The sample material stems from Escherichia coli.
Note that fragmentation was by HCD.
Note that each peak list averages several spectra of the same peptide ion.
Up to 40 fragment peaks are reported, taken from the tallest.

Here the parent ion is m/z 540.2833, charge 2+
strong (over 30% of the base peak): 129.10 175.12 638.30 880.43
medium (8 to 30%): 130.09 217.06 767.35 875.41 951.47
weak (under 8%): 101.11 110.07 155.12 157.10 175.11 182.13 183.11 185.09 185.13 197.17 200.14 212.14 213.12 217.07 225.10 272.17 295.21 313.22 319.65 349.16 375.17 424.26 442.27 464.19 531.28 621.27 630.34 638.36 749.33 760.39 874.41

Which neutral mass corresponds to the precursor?
1078.552 Da = 2 × (m/z − 1.00728).

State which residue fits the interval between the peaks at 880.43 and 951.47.
A gap of 71.04 fits alanine (A), residue mass 71.04.

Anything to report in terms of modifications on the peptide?
No, there is none to report.

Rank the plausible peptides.
* KALEPGGHDR (prob. 99%)

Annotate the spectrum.
101.11: a1, 110.07: H immonium, 175.12: y1, 182.13: b2-H2O, 183.11: b2-NH3, 185.13: internal-AL, 200.14: b2, 295.21: b3-H2O, 313.22: b3, 319.65: y6²⁺, 349.16: internal-PGGH, 375.17: y7-H2O²⁺, 424.26: b4-H2O, 442.27: b4, 464.19: internal-PGGHD, 531.28: parent-H2O²⁺, 621.27: y6-NH3, 638.30: y6, 749.33: y7-H2O, 767.35: y7, 880.43: y8, 951.47: y9

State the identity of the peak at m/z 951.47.
m/z 951.47 is y9: the last 9 residues (ALEPGGHDR), charge 1+.